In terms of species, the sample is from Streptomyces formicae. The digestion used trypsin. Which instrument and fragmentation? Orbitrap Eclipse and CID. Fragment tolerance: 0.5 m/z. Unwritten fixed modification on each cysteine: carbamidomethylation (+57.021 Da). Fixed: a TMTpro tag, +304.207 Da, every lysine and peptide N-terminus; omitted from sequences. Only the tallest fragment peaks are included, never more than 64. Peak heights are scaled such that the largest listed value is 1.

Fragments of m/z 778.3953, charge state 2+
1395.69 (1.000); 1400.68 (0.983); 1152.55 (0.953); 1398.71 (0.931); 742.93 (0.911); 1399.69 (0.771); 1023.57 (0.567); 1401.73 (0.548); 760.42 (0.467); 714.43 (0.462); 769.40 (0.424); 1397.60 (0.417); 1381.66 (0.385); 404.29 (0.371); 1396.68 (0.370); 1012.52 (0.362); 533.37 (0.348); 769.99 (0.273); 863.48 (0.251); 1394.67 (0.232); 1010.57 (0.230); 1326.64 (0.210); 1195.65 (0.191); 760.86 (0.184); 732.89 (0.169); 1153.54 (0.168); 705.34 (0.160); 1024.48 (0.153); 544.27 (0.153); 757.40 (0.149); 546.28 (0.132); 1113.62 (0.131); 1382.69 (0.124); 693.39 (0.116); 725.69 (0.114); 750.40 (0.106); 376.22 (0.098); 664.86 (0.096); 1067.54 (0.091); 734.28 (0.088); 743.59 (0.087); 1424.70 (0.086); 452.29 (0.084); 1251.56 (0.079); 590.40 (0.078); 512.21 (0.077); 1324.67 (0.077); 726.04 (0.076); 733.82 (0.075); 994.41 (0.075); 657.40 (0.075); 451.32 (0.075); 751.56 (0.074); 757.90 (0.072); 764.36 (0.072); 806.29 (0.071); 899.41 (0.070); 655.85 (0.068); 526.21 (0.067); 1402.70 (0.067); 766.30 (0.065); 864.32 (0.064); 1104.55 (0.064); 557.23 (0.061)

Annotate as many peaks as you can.
546.28: y5; 693.39: y6; 1023.57: y9; 512.21: y9++; 1152.55: y10; 404.29: b1; 533.37: b2; 590.40: b3; 750.40: b4; 863.48: b5; 1010.57: b6; 1067.54: b7; 1195.65: b8; 1381.66: b10; 376.22: a1; 769.40: precursor-H2O++; 864.32: b5 isotope; 1024.48: y9 isotope; 1153.54: y10 isotope; 1382.69: b10 isotope

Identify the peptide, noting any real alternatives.
VEGCLFGQGER
Certainty: 0.99

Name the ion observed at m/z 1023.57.
Ion: y9. m/z: 1023.57. Corresponds to the last 9 residues (GCLFGQGER), charge 1+.